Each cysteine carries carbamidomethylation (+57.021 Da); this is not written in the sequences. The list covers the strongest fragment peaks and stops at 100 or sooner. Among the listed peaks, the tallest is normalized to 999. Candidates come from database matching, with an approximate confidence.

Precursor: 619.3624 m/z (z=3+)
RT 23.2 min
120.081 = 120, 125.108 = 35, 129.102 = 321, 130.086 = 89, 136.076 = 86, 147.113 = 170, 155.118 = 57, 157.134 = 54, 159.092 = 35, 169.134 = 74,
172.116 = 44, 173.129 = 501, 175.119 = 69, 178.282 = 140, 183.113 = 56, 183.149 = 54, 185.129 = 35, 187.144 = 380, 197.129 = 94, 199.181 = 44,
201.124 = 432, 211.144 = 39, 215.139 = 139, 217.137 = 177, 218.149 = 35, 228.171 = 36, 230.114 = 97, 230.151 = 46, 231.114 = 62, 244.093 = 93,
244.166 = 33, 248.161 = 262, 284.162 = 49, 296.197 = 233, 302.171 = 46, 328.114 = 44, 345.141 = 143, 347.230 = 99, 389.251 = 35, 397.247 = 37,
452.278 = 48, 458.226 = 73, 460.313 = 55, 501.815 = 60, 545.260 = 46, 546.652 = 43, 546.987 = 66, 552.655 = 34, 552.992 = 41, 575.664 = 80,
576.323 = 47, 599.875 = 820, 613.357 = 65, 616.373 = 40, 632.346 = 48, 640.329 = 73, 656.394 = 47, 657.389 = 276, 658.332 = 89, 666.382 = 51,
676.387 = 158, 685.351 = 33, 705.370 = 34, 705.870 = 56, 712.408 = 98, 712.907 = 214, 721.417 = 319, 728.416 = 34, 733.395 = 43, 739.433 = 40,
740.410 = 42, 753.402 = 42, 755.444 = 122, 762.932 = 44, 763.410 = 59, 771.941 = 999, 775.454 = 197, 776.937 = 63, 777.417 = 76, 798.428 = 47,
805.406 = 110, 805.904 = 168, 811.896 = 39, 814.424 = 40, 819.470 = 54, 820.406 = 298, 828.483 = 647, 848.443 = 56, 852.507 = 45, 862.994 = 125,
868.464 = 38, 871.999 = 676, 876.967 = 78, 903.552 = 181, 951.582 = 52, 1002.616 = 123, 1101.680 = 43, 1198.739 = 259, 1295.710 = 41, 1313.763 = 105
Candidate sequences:
- LSLTQDPVVKVSEIVTK | confident
Modified residues: none | Calculated mass: 1855.0666 Da | Explained intensity: 73% | Backbone bonds with an ion: 15 of 16 | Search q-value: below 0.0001 | Neutral mass: 1855.065 Da
Peak labels: 129.102 [y1-H2O] | 130.086 [y1-NH3] | 147.113 [y1] | 169.134 [int. PV-CO] | 173.129 [a2] | 183.113 [b2-H2O] | 187.144 [int. LT-CO] | 197.129 [int. PV] | 201.124 [b2] | 215.139 [int. LT] | 228.171 [int. VK] | 230.114 [int. TQ] | 230.151 [y2-H2O] | 244.093 [int. QD] | 248.161 [y2] | 284.162 [int. SLT-H2O] | 296.197 [b3-H2O] | 302.171 [int. SLT] | 345.141 [int. TQD] | 347.230 [y3] | 397.247 [b4-H2O] | 452.278 [y8++] | 458.226 [int. LTQD] | 460.313 [y4] | 501.815 [y9++] | 552.655 [y15+++] | 552.992 [y15+++ 13C] | 599.875 [y11++] | 613.357 [parent-H2O+++] | 640.329 [b6-H2O] | 657.389 [y12++] | 676.387 [y6] | 712.408 [y13-H2O++] | 712.907 [y13-NH3++] | 721.417 [y13++] | 762.932 [y14-H2O++] | 771.941 [y14++] | 775.454 [y7] | 819.470 [y15-H2O++] | 828.483 [y15++] | 862.994 [y16-H2O++] | 871.999 [y16++] | 903.552 [y8] | 1002.616 [y9] | 1101.680 [y10] | 1198.739 [y11] | 1313.763 [y12]

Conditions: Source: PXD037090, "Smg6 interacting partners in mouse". Sample species: Mus musculus. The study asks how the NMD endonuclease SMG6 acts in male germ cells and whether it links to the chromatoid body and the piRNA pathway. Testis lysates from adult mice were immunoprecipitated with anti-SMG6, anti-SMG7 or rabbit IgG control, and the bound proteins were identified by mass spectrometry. The digesting enzyme was trypsin. MS2 spectra: HCD, acquired on LTQ Orbitrap Elite.